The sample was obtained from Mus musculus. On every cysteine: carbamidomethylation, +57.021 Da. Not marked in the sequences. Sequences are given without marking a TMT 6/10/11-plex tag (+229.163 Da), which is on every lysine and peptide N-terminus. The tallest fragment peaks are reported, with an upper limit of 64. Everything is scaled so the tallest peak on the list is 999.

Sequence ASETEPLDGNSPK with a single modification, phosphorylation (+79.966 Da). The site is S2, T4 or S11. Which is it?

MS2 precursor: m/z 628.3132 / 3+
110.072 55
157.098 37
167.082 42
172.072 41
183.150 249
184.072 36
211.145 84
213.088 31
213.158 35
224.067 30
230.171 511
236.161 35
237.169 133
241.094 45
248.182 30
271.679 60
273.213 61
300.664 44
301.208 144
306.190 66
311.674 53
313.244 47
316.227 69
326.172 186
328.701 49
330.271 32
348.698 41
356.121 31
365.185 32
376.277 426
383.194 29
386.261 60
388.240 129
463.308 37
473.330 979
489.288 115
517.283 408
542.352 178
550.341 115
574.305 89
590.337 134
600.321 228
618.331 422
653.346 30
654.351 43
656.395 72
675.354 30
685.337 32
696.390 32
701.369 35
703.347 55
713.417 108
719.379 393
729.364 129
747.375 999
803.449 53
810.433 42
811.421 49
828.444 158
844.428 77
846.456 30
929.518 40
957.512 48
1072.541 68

S11 is the site: ASETEPLDGNS[+79.9663]PK. Evidence: b4 at 618.331, b5 at 747.375 and b6 at 844.428. Fits S11. Does not fit T4. Modification at S11 explains b3 at 517.283, b4 at 618.331 and b5 at 747.375; modification at S2 does not.

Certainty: high, 99%
Peaks accounted for: internal GN at 172.072, internal PL-CO at 183.150, internal PL at 211.145, intact tag at 230.171, y2++ at 237.169, y3-H3PO4++ at 271.679, a1 at 273.213, b1 at 301.208, internal PLD at 326.172, y4-H3PO4++ at 328.701, y1 at 376.277, internal PLDG at 383.194, b2 at 388.240, y2 at 473.330, a3 at 489.288, b3 at 517.283, y3-H3PO4 at 542.352, a4 at 590.337, b4-H2O at 600.321, b4 at 618.331, y4-H3PO4 at 656.395, y5-H3PO4 at 713.417, a5 at 719.379, b5-H2O at 729.364, b5 at 747.375, y6-H3PO4 at 828.444, b6 at 844.428, a7 at 929.518, b7 at 957.512, b8 at 1072.541